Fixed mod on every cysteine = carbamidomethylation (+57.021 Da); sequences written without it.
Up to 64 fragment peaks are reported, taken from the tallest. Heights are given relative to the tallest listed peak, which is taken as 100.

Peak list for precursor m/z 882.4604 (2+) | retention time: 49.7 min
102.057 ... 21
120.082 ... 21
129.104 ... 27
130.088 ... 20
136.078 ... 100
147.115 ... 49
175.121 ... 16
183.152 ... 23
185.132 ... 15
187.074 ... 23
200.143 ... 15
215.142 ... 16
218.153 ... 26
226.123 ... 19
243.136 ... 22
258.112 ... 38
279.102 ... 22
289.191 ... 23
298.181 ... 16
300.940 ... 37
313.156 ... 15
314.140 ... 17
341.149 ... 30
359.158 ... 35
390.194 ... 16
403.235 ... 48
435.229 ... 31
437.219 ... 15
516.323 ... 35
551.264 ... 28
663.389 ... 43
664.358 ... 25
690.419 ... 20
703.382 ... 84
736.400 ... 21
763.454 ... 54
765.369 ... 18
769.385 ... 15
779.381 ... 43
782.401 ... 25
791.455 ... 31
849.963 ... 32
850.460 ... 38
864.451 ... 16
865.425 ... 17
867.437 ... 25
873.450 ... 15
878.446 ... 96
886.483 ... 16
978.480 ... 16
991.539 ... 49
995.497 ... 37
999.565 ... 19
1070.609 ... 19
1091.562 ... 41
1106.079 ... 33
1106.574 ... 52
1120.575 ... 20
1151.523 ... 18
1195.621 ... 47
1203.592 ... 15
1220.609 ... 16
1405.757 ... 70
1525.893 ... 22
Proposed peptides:
1) ADATPLSIQMSTISNSK | high
Molecular formula: C73H126N20O28S; Monoisotopic mass: 1762.8771 Da; Backbone bonds with an ion: 9 of 16; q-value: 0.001; Source protein: Putative hemin transport system permease protein HrtB (RAK27_06175, A0AAW9JSI2); Location: 84-100; Protein's organism: Carnobacterium maltaromaticum; Order not shown by the fragments: A1-D2, P5-L6, S7-I8, S11-I13, S14-S16
What each peak is: y13²⁺ = 703.382 | y13 = 1405.757 | y1 = 147.115 | y11 = 1195.621 | y10-NH3 = 1091.562 | b3 = 258.112 | y9 = 995.497 | b4 = 359.158 | y4 = 435.229 | b4-H2O = 341.149 | y1-H2O = 129.104 | y8 = 867.437 | b2 = 187.074 | y7 = 736.400 | y1-NH3 = 130.088 | internal-PLS = 298.181 | parent-H2O²⁺ = 873.450

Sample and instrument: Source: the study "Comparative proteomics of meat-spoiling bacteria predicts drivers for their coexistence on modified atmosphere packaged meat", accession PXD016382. Experimental condition: material: bacterial cells; medium: meat simulation medium; time: exponential growth phase. The digestion used trypsin. Acquisition: HCD on Q Exactive HF-X.